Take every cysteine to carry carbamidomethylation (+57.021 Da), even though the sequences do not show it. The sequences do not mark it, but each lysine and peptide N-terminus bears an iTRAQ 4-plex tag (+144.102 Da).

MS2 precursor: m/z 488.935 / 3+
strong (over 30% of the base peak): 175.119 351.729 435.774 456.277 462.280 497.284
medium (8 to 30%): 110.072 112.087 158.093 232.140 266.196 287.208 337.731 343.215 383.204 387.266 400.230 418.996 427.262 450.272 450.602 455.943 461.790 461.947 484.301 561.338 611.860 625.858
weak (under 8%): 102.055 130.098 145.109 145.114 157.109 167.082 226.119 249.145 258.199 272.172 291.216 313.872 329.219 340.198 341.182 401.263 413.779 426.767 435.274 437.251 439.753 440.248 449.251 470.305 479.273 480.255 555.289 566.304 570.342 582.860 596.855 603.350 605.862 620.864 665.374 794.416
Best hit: KREVS(ph)PPGAR (0.99)
PTMs: phosphorylation on S5
Formula: C54[13C]6H106N19[15N]2O19P
Share of listed intensity explained: 57%
Cleavages seen: 6 of 9
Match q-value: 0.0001
From protein: Biorientation of chromosomes in cell division protein 1-like 1 (Bod1l, E9Q6J5)
Protein's organism: Mus musculus
Residues whose order the peaks leave open: K1-R2, P7-A9
Peak annotations:
102.055: immonium E
112.087: immonium R-NH3
145.109: whole tag
157.109: y1-H2O
158.093: y1-NH3
175.119: y1
226.119: PGA internal
249.145: y5^2
287.208: b2^2
343.215: b3-NH3^2
351.729: b3^2
383.204: y4-NH3
400.230: y4
401.263: b4^2
435.774: b5-H3PO4^2
456.277: parent-H3PO4^3
480.255: y5-NH3
484.301: b6-H3PO4^2
497.284: y5
561.338: b8-H3PO4^2
566.304: y6-H3PO4
596.855: b9-H3PO4^2
665.374: y7-H3PO4
794.416: y8-H3PO4

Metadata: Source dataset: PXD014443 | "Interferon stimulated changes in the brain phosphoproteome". Species of origin: Mus musculus. Conditions of this sample: material: primary astrocytes; extract: singly phosphorylated peptides; fraction: 2. Cleavage enzyme: trypsin. Measured on Q Exactive.